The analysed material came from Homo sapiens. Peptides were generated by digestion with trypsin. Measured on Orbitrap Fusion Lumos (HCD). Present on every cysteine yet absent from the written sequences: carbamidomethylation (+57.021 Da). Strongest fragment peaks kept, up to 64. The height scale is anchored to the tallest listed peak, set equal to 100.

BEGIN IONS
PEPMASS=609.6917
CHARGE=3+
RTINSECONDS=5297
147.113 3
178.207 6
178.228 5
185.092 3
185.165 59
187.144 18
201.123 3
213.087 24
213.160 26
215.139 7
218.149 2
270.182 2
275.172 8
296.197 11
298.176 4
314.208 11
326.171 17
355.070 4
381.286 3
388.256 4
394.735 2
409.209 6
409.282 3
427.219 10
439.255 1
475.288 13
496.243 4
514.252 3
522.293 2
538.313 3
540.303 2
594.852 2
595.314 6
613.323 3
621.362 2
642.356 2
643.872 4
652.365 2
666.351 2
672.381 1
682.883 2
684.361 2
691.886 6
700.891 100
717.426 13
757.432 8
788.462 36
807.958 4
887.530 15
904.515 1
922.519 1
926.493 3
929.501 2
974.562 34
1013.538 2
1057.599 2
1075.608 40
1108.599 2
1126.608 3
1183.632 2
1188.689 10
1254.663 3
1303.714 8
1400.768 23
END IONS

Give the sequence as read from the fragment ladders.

A precursor at m/z 609.6917 with charge 3+ means a neutral mass of 1826.053 Da.

y ladder from the C-terminus, baseline water + proton = 19.018:
y1 147.113: +128.095 = K
y2 218.149: +71.036 = A
y3 275.172: +57.023 = G
y4 388.256: +113.084 = L/I
y5 475.288: +87.032 = S
y(n) 717.426: +242.138 = a gap consistent with E + L/I, or K + N
y(n) 788.462: +71.036 = A
y(n) 887.530: +99.068 = V
y(n) 974.562: +87.032 = S
y(n) 1075.608: +101.046 = T
y(n) 1188.689: +113.081 = L/I
y(n) 1303.714: +115.025 = D
y(n) 1400.768: +97.054 = P
The gap from the last y ion to the whole peptide (MH+) is 426.29, which corresponds to a stretch that the mass alone does not identify

We read the b series from the N-terminus, starting from a proton (1.007):
b2 213.160: +212.153 = a gap consistent with L/I + V
b3 314.208: +101.048 = T

b 314.208 plus y 1400.768 differs from the neutral mass plus two protons by 113.09 = L/I

Sequence with mass gaps: (212.153 Da)TLPDLTSVA(242.138 Da)SLGAK. I and L are not distinguished.

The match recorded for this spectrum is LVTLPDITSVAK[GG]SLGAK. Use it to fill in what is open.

212.153 = LV (calculated 212.152)
242.138 = K[GG] (calculated 242.138)
The peptide's calculated mass is 1826.051 Da.

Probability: 99%
Peaks accounted for:
147.113 → y1
185.092 → internal PD-CO
185.165 → a2
187.144 → internal TL-CO
201.123 → y2-NH3
213.087 → internal PD
213.160 → b2
215.139 → internal TL
218.149 → y2
275.172 → y3
296.197 → b3-H2O
314.208 → b3
326.171 → internal LPD
388.256 → y4
394.735 → y7++
409.282 → b4-H2O
427.219 → internal TLPD
439.255 → internal LPDI
475.288 → y5
514.252 → internal PDITS
538.313 → y10++
594.852 → y11++
613.323 → internal PDITSV
621.362 → b6-H2O
652.365 → y12++
691.886 → y13-H2O++
700.891 → y13++
717.426 → y6
757.432 → y14++
788.462 → y7
807.958 → y15++
887.530 → y8
922.519 → b9-H2O
974.562 → y9
1057.599 → y10-H2O
1075.608 → y10
1188.689 → y11
1303.714 → y12
1400.768 → y13